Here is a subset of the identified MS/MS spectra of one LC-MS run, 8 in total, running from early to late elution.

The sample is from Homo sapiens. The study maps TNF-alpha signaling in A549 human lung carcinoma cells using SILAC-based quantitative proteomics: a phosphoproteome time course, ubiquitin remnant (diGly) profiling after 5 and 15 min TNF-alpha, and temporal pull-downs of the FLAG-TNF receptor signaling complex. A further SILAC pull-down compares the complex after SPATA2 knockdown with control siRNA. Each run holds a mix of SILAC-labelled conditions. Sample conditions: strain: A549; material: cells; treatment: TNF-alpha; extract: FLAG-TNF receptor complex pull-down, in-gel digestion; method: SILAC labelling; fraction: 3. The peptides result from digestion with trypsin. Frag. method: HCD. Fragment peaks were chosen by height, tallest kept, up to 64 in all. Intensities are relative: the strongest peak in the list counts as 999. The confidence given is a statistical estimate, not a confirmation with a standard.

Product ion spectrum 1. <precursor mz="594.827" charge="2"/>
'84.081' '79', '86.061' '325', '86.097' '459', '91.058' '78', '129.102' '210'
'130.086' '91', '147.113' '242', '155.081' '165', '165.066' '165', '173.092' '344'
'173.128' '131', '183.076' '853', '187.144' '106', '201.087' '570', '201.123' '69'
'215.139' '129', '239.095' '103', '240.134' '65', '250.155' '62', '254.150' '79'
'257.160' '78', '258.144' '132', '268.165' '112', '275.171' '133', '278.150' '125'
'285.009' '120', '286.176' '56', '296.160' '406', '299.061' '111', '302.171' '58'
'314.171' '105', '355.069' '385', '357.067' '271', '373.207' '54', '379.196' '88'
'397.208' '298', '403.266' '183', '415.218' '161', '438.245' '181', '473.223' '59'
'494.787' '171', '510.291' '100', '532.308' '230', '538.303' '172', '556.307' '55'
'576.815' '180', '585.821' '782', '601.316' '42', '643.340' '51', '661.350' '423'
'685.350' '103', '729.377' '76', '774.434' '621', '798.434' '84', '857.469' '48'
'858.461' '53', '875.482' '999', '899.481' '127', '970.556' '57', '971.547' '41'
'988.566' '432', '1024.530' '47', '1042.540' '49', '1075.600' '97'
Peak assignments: 147.113 (y1), 275.171 (y2), 403.266 (y3), 532.308 (y4), 661.350 (y5), 774.434 (y6), 875.482 (y7), 438.245 (y7++), 988.566 (y8), 494.787 (y8++), 1075.600 (y9), 538.303 (y9++), 201.087 (b2), 314.171 (b3), 415.218 (b4), 1042.540 (b9), 129.102 (y1-H2O), 130.086 (y1-NH3), 257.160 (y2-H2O), 258.144 (y2-NH3), 643.340 (y5-H2O), 857.469 (y7-H2O), 858.461 (y7-NH3), 970.556 (y8-H2O), 971.547 (y8-NH3), 183.076 (b2-H2O), 296.160 (b3-H2O), 397.208 (b4-H2O), 510.291 (b5-H2O), 1024.530 (b9-H2O), 86.061 (a1), 173.092 (a2), 286.176 (a3), 585.821 (p-H2O++), 173.128 (int. SL-CO), 187.144 (int. LT-CO), 201.123 (int. SL), 215.139 (int. LT), 302.171 (int. SLT), 473.223 (int. TLEE), 84.081 (imm(K-NH3)), 86.097 (imm(L/I))
ID: [Acetyl]-ASLTLEEKQK (confidence 0.99)

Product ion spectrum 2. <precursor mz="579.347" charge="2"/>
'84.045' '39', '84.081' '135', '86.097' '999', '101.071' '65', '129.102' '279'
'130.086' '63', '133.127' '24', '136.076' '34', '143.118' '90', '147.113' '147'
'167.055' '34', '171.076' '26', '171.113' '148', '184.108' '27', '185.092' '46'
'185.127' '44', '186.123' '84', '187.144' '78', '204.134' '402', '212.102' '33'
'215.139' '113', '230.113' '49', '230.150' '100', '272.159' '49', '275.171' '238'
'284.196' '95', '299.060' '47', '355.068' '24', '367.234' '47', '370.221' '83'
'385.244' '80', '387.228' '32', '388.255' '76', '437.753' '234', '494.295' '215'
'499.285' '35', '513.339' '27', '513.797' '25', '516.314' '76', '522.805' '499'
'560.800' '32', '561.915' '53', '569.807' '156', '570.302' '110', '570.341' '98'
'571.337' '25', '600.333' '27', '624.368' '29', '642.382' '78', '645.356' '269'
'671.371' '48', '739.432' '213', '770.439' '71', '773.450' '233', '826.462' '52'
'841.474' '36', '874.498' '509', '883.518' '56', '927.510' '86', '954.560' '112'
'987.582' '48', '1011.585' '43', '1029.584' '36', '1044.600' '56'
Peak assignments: 147.113 (y1), 204.134 (y2), 275.171 (y3), 388.255 (y4), 516.314 (y5), 645.356 (y6), 773.450 (y7), 387.228 (y7++), 874.498 (y8), 437.753 (y8++), 987.582 (y9), 494.295 (y9++), 1044.600 (y10), 522.805 (y10++), 171.113 (b2), 284.196 (b3), 385.244 (b4), 513.339 (b5), 642.382 (b6), 770.439 (b7), 883.518 (b8), 954.560 (b9), 1011.585 (b10), 129.102 (y1-H2O), 130.086 (y1-NH3), 186.123 (y2-H2O), 499.285 (y5-NH3), 513.797 (y10-H2O++), 367.234 (b4-H2O), 624.368 (b6-H2O), 143.118 (a2), 570.341 (p-H2O++), 185.127 (int. LA), 187.144 (int. IT-CO), 215.139 (int. IT), 230.150 (int. TK), 272.159 (int. GIT), 84.045 (imm(E-H2O)), 84.081 (imm(K-NH3)), 86.097 (imm(L/I)), 101.071 (imm(Q))
ID: LGITKEQLAGK (confidence 0.99)

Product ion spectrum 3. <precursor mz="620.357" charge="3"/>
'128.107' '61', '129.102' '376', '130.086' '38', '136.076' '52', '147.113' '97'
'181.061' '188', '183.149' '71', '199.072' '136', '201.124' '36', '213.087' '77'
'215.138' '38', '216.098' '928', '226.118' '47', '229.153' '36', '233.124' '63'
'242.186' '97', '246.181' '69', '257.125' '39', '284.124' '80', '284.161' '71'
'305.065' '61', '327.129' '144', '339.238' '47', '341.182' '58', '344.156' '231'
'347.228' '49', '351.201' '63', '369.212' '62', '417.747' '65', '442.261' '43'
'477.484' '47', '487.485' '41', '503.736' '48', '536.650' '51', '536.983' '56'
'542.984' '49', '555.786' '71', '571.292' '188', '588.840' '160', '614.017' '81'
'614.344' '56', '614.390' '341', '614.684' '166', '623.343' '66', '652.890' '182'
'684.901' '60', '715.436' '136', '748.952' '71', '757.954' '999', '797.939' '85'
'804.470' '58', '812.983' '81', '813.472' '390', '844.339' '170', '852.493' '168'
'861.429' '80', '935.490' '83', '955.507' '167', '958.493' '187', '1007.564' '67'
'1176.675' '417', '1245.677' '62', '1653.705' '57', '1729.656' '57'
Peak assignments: 147.113 (y1), 246.181 (y2), 347.228 (y3), 614.390 (y6), 715.436 (y7), 852.493 (y8), 1176.675 (y11), 588.840 (y11++), 652.890 (y12++), 757.954 (y14++), 216.098 (b2), 344.156 (b3), 129.102 (y1-H2O), 130.086 (y1-NH3), 229.153 (y2-NH3), 201.124 (y4-NH3++), 417.747 (y8-H2O++), 748.952 (y14-H2O++), 812.983 (y15-H2O++), 813.472 (y15-NH3++), 199.072 (b2-NH3), 327.129 (b3-NH3), 797.939 (b15-H2O++), 614.017 (p-H2O+++), 614.344 (p-NH3+++), 226.118 (int. QP), 242.186 (int. LK), 257.125 (int. QQ), 339.238 (int. PLK), 369.212 (int. TPVA), 614.684 (p-NH3+++ iso1)
ID: SQQPLKPQVHTPVATVK isolated at M+1 (confidence 0.90)

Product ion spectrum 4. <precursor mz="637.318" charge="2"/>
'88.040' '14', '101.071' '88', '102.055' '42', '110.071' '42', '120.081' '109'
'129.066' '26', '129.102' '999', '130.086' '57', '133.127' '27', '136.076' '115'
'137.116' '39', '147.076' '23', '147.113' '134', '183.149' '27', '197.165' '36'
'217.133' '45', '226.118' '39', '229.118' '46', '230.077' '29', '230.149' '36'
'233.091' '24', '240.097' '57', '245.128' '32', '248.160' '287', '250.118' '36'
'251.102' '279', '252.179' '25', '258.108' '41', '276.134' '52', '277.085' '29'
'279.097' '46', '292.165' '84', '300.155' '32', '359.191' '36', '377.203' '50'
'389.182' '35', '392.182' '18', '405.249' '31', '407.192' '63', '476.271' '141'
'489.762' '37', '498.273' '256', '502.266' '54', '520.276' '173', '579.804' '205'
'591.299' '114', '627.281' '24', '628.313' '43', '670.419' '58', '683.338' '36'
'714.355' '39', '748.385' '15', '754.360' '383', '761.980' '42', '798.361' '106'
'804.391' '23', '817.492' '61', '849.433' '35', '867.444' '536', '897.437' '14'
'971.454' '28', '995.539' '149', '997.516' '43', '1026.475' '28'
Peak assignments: 147.113 (y1), 248.160 (y2), 377.203 (y3), 476.271 (y4), 591.299 (y5), 754.360 (y6), 867.444 (y7), 995.539 (y8), 498.273 (y8++), 579.804 (y9++), 279.097 (b2), 407.192 (b3), 520.276 (b4), 683.338 (b5), 798.361 (b6), 897.437 (b7), 1026.475 (b8), 129.102 (y1-H2O), 130.086 (y1-NH3), 230.149 (y2-H2O), 359.191 (y3-H2O), 849.433 (y7-H2O), 489.762 (y8-NH3++), 389.182 (b3-H2O), 502.266 (b4-H2O), 88.040 (a1), 251.102 (a2), 628.313 (p-H2O++), 229.118 (int. VE), 292.165 (int. YK), 392.182 (int. LYD), 405.249 (int. YKL), 102.055 (imm(E)), 136.076 (imm(Y))
ID: DYKLYDVETK (confidence 0.99)

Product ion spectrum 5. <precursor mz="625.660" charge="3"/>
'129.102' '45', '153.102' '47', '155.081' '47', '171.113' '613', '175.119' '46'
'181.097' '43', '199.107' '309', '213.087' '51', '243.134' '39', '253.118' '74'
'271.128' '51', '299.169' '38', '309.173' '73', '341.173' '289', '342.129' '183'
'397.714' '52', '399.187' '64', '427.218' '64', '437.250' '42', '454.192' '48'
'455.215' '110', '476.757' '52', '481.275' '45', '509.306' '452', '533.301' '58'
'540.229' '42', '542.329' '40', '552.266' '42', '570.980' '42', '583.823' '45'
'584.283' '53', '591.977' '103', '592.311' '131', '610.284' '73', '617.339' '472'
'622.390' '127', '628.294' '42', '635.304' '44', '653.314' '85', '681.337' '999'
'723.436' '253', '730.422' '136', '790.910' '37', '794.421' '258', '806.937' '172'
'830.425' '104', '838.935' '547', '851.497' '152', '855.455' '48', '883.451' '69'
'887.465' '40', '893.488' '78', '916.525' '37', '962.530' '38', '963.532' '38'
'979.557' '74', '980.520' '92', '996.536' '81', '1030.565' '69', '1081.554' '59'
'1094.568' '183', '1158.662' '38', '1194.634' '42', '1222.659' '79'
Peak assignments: 175.119 (y1), 437.250 (y3), 584.283 (y4), 681.337 (y5), 341.173 (y5++), 794.421 (y6), 397.714 (y6++), 893.488 (y7), 980.520 (y8), 1094.568 (y9), 1222.659 (y10), 838.935 (y14++), 887.465 (y15++), 591.977 (y15+++), 199.107 (b2), 540.229 (b5), 653.314 (b6), 1081.554 (b10), 1194.634 (b11), 617.339 (y5-CH4SO), 309.173 (y5-CH4SO++), 730.422 (y6-CH4SO), 916.525 (y8-CH4SO), 1030.565 (y9-CH4SO), 1158.662 (y10-CH4SO), 806.937 (y14-CH4SO++), 830.425 (y14-NH3++), 181.097 (b2-H2O), 635.304 (b6-H2O), 171.113 (a2), 213.087 (int. PD), 243.134 (int. EI), 342.129 (int. PDE), 455.215 (int. PDEI), 552.266 (int. PPDEI), 592.311 (y15+++ iso1)
ID: TPPDEIKNSVLPM[Oxidation]VYR (confidence 0.99)

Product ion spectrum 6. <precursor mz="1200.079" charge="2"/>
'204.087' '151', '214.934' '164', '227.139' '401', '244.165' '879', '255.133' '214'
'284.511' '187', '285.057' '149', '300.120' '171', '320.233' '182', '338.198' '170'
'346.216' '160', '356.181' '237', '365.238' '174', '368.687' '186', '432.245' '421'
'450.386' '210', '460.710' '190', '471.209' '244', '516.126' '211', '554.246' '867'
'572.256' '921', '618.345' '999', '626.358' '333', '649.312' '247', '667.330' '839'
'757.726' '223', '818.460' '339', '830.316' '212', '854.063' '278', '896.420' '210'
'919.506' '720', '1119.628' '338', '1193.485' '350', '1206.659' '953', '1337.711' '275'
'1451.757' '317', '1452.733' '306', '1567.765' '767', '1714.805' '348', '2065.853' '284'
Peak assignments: 244.165 (y2), 432.245 (y4), 618.345 (y6), 818.460 (y8), 919.506 (y9), 1119.628 (y11), 1206.659 (y12), 1337.711 (y13), 1451.757 (y14), 1193.485 (b10), 227.139 (y2-NH3)
ID: [Carbamyl]-DLTDTLMDNMSSLTSLSVSTPK (confidence 0.90)

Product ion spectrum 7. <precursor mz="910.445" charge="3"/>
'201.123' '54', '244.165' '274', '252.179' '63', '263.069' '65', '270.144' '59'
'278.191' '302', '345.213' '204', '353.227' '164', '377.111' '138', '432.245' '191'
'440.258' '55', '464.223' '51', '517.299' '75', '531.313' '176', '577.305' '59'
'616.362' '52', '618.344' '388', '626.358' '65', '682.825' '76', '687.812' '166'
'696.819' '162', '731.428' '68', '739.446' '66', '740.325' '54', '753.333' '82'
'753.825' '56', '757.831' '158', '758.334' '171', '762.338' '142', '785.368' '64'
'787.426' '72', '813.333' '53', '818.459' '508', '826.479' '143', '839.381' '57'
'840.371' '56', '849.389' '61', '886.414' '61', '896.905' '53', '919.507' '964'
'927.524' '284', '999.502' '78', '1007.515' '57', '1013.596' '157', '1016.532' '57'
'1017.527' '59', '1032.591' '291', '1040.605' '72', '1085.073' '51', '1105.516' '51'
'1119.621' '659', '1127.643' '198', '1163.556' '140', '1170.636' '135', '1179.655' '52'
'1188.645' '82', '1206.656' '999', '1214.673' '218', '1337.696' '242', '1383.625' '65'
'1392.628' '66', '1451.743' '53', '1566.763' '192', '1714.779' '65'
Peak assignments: 244.165 (y2), 345.213 (y3), 432.245 (y4), 531.313 (y5), 618.344 (y6), 731.428 (y7), 818.459 (y8), 919.507 (y9), 1032.591 (y10), 1119.621 (y11), 1206.656 (y12), 1337.696 (y13), 1451.743 (y14), 1566.763 (y15), 1016.532 (b9), 1163.556 (b10), 1392.628 (b12), 696.819 (b12++), 762.338 (b13++), 1188.645 (y12-H2O), 785.368 (b7-NH3), 886.414 (b8-NH3), 999.502 (b9-NH3), 687.812 (b12-H2O++), 753.333 (b13-H2O++), 753.825 (b13-NH3++), 840.371 (b15-H2O++), 896.905 (b16-H2O++), 201.123 (int. SL), 263.069 (int. M[Oxidation]D), 377.111 (int. M[Oxidation]DN), 1017.527 (b9 iso1)
ID: QTKDLTDTLM[Oxidation]DNMSSLTSLSVSTPK (confidence 0.99)

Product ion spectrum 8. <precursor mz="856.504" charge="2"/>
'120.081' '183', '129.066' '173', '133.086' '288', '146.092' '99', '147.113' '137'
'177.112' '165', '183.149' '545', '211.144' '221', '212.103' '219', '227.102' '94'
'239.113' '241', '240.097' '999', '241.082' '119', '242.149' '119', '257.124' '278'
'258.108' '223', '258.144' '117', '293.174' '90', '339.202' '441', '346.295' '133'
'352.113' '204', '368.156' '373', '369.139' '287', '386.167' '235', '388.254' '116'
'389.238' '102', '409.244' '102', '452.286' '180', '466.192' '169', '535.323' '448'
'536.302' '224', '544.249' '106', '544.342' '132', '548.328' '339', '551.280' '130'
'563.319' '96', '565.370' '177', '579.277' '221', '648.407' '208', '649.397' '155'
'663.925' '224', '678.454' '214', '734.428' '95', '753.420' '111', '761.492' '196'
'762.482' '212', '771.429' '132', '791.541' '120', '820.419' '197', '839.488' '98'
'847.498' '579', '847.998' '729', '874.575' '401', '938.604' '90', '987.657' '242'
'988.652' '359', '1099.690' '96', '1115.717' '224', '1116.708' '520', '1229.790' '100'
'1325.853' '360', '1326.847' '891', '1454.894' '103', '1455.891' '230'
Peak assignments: 147.113 (y1), 388.254 (y3), 535.323 (y4), 648.407 (y5), 761.492 (y6), 874.575 (y7), 987.657 (y8), 1116.708 (y9), 1229.790 (y10), 1326.847 (y11), 663.925 (y11++), 1455.891 (y12), 257.124 (b2), 386.167 (b3), 258.144 (y2-NH3), 239.113 (b2-H2O), 240.097 (b2-NH3), 368.156 (b3-H2O), 369.139 (b3-NH3), 466.192 (b4-NH3), 579.277 (b5-NH3), 820.419 (b7-H2O), 847.498 (p-H2O++), 847.998 (p-NH3++), 183.149 (int. PI-CO), 211.144 (int. PI), 227.102 (int. EP), 242.149 (int. LQ), 258.108 (int. QE), 120.081 (imm(F))
ID: QQEPIQ[Deamidated]ILLIFLQK (confidence 0.99)